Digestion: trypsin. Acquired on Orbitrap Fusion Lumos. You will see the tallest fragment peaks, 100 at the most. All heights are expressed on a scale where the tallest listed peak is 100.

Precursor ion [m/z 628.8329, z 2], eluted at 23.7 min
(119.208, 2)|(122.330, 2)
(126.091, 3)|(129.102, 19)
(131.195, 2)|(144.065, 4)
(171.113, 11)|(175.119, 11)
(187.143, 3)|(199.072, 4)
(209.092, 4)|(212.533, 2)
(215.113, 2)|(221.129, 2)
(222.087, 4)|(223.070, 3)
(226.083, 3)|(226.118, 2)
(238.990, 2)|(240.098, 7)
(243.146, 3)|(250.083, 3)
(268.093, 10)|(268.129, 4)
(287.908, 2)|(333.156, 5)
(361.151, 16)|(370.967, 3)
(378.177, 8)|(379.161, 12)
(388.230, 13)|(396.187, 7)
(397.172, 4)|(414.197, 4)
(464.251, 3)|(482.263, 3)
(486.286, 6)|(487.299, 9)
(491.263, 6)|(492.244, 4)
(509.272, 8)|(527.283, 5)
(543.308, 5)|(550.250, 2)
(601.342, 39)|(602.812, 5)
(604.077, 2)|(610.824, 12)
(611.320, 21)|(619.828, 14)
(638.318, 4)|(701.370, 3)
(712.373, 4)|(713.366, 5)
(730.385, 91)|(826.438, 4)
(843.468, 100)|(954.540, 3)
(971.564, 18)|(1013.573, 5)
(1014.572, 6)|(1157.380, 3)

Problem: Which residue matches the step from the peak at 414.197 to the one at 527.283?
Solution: Spacing 113.086 -> leucine or isoleucine (L/I), residue mass 113.084.

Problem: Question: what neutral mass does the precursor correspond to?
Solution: The neutral mass is 1255.651 Da, from (m/z − 1.00728) × 2.

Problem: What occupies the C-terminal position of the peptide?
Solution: R, arginine.

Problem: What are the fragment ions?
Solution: 175.12: y1+ +R, 388.23: y3+ +NV, 487.30: y4+ +V, 601.34: y5+ +N, 730.39: y6+ +E, 843.47: y7+ +L, 971.56: y8+ +K, 486.29: y8++, 543.31: y9++ +N, 414.20: b3+ +(+42.01)-ENK, 527.28: b4+ +L, 492.24: b8++, 712.37: y6-H2O+, 826.44: y7-NH3+, 954.54: y8-NH3+, 268.09: b2-H2O+, 396.19: b3-H2O+, 397.17: b3-NH3+, 509.27: b4-H2O+, 638.32: b5-H2O+, 144.07: a1+, 619.83: p-H2O++, 243.15: int NK

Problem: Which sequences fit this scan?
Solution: (+42.01)-ENKLENVNVR
How sure: 0.85

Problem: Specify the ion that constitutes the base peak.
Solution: That peak, m/z 843.468, is y7+: the last 7 residues (LENVNVR), charge 1+.